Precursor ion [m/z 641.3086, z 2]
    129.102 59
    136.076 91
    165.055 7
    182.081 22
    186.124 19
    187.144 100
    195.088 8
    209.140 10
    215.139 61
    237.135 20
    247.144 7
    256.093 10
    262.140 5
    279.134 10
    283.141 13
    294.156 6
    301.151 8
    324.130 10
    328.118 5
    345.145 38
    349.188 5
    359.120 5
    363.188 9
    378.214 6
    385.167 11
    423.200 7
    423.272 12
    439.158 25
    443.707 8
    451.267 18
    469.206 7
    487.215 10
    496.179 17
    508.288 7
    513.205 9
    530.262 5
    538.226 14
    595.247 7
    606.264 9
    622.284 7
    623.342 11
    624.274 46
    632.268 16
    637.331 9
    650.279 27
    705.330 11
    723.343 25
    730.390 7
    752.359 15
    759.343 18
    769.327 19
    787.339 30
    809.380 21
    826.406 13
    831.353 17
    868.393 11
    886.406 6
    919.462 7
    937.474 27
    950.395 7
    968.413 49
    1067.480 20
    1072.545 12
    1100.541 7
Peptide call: TIVHGEDGKYY, 0.99
Elemental formula: C58H84N14O19
Intensity explained: 59%
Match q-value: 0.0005
Taxon: Caenorhabditis elegans
Ion assignments: 136.076 (immonium Y), 182.081 (y_1), 186.124 (internal GK), 187.144 (a_2), 195.088 (internal HG), 209.140 (internal VH-CO), 215.139 (b_2), 237.135 (internal VH), 294.156 (internal VHG), 301.151 (internal DGK), 324.130 (internal HGE), 345.145 (y_2), 349.188 (internal GKY), 359.120 (internal GEDG), 423.200 (internal VHGE), 423.272 (a_4), 439.158 (internal HGED), 451.267 (b_4), 508.288 (b_5), 530.262 (y_4), 637.331 (b_6), 752.359 (b_7), 809.380 (b_8), 831.353 (y_7), 919.462 (b_9-H2O), 937.474 (b_9), 950.395 (y_8-H2O), 968.413 (y_8), 1067.480 (y_9), 1072.545 (a_10), 1100.541 (b_10)

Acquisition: Taxonomy: Caenorhabditis elegans. Sample conditions: strain: syp-4::ha(ie29); gfp::cosa-1(meIs8); genotype: HA-tagged SYP-4, GFP-tagged COSA-1; material: meiotic nuclei from germline; time: young adult (48 hours after L1); medium: peptone-enriched nematode growth medium with E. coli OP50; treatment: bait: anti-HA antibody (SYP-4::HA); extract: anti-HA immunoprecipitation, in-gel digestion. Digestion: chymotrypsin.